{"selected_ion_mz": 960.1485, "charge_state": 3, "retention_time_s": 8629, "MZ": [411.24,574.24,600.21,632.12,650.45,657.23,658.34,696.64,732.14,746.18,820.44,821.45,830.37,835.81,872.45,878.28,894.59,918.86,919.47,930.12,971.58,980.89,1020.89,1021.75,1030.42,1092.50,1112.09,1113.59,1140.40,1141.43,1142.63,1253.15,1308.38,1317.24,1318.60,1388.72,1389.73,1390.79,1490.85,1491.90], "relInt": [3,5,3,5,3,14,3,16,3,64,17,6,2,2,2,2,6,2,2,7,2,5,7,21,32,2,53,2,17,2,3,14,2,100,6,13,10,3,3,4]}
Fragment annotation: 600.21 is y6; 657.23 is y7; 820.44 is y8; 919.47 is y9; 1388.72 is y14; 650.45 is b4; 632.12 is b9++; 696.64 is b10++; 1490.85 is b11; 746.18 is b11++; 894.59 is b14++; 930.12 is b15++; 1030.42 is b17++; 1140.40 is b19++; 971.58 is b16-H2O++; 658.34 is y7 isotope; 821.45 is y8 isotope; 1389.73 is y14 isotope
Best match: [TMT6plex]-VLHAPVDWDEVPAEATVYGPGAQPM (0.99)
Formula: C128[13C]4H197N30[15N]O39S
Calculated mass: 2877.4210 Da
Precursor mass error: +0.9 ppm
Share of listed intensity explained: 47%
Cleavages seen: 10 of 24
Organism: Paratrimastix pyriformis
Precursor neutral mass: 2877.424 Da
Termini: one end was not made by the enzyme
Stretches of unproven order: V1-A4, P5-D9, P12-E14, P20-M25

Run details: The biological material was derived from Paratrimastix pyriformis. Sample details: material: cells; tmt channels: differential centrifugation subcellular fractions (LOPIT). The proteins had been digested by trypsin. Fragmentation by CID; spectra measured on Orbitrap Fusion. Low-resolution MS/MS; allow 0.5 m/z on fragment masses.